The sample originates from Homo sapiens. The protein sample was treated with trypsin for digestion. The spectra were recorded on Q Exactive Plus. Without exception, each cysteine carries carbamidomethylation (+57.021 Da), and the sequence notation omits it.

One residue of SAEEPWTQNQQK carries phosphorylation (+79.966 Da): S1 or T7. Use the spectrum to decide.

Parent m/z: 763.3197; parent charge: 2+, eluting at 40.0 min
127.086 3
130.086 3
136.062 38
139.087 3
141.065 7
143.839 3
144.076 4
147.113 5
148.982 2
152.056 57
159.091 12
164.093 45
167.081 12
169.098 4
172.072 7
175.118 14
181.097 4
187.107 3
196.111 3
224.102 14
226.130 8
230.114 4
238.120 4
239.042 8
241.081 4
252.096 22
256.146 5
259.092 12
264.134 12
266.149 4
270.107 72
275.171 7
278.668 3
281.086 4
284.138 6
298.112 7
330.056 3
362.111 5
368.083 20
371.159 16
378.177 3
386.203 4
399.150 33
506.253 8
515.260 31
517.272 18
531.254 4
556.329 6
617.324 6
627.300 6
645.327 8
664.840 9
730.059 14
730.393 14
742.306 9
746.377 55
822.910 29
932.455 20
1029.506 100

Site: S1. Peptide: S[Phospho]AEEPWTQNQQK. On the basis of y8²⁺ at 515.260, y6 at 746.377 and y8 at 1029.506, the site that fits is S1, not T7.

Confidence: 99%
Assigned peaks:
- 130.086: y1-NH3
- 141.065: b2-H3PO4
- 147.113: y1
- 159.091: imm W
- 230.114: internal-TQ
- 239.042: b2
- 241.081: internal-EE-H2O
- 256.146: internal-PW-CO
- 259.092: internal-EE
- 270.107: b3-H3PO4
- 275.171: y2
- 284.138: internal-PW
- 368.083: b3
- 386.203: y3-NH3
- 399.150: b4-H3PO4
- 506.253: y8-H2O²⁺
- 515.260: y8²⁺
- 517.272: y4
- 645.327: y5
- 746.377: y6
- 932.455: y7
- 1029.506: y8